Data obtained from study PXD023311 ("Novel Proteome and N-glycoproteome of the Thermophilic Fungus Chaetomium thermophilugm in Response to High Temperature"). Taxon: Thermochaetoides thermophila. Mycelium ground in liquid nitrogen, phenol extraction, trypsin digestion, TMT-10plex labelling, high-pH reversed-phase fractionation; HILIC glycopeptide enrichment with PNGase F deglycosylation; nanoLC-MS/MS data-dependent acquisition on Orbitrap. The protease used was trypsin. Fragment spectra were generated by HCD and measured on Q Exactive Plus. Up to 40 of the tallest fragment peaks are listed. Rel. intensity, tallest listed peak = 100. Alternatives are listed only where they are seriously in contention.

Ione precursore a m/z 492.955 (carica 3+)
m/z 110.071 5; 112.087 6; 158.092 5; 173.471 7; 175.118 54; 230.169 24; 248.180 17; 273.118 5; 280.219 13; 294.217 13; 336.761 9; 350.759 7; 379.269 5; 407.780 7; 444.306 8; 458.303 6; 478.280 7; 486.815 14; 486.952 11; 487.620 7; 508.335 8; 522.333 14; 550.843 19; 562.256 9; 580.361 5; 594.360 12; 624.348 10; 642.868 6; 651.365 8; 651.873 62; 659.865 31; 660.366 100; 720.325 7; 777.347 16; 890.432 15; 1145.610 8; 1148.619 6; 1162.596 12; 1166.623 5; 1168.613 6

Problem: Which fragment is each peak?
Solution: 112.09 imm R-17 | 158.09 y1-17 | 175.12 y1 | 230.17 whole tag | 273.12 y2-17 | 294.22 b1^2+ | 350.76 b2^2+ | 379.27 b3^2+ | 407.78 b4^2+ | 458.30 b5^2+ | 486.82 b6^2+ | 486.95 precursor-18^3+ | 522.33 b7^2+ | 550.84 b8^2+ | 562.26 y6 | 594.36 b9^2+ | 642.87 b10-18^2+ | 651.87 b10^2+ | 720.33 y8 | 777.35 y9 | 890.43 y10

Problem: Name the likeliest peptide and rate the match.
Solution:
1. (tmt)-K(tmt)LGGTGAGSDR: 99%

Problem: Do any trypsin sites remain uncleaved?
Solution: missed=1; after K1.

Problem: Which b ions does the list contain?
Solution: b1, b2, b3, b4, b5, b6, b7, b8, b9 and b10.

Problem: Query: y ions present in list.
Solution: y1, y6, y8, y9 and y10.

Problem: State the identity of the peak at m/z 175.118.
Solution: m/z 175.118 represents y1, namely the last residue (R), charge 1+.